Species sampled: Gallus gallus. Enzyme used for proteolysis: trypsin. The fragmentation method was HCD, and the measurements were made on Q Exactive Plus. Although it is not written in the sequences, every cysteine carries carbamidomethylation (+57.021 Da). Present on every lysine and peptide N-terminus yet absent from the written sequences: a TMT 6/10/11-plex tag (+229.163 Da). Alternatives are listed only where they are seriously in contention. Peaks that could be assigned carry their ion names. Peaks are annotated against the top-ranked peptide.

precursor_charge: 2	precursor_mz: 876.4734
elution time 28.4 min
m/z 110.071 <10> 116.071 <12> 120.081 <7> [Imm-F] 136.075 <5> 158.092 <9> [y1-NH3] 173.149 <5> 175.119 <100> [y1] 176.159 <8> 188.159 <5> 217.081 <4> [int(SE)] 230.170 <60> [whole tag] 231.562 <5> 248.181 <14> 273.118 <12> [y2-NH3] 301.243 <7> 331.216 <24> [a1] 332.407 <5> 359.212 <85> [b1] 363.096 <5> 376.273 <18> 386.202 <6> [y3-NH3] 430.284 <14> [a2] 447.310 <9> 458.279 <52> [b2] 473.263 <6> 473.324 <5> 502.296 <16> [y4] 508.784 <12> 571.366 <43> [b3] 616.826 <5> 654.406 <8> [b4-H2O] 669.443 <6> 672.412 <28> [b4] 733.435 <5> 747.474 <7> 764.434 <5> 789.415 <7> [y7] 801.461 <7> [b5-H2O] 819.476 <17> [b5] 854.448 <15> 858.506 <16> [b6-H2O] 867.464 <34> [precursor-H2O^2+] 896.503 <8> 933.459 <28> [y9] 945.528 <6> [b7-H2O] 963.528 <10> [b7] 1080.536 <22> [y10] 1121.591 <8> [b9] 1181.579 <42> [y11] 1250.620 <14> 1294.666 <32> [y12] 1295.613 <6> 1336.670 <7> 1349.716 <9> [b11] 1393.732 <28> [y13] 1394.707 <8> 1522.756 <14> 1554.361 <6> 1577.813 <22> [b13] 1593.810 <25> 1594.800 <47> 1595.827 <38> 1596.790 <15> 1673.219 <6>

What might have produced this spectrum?
EVLTFGSASEVLDR
Match confidence: high

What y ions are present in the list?
y1, y4, y7, y9, y10, y11, y12 and y13.

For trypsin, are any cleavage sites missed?
None.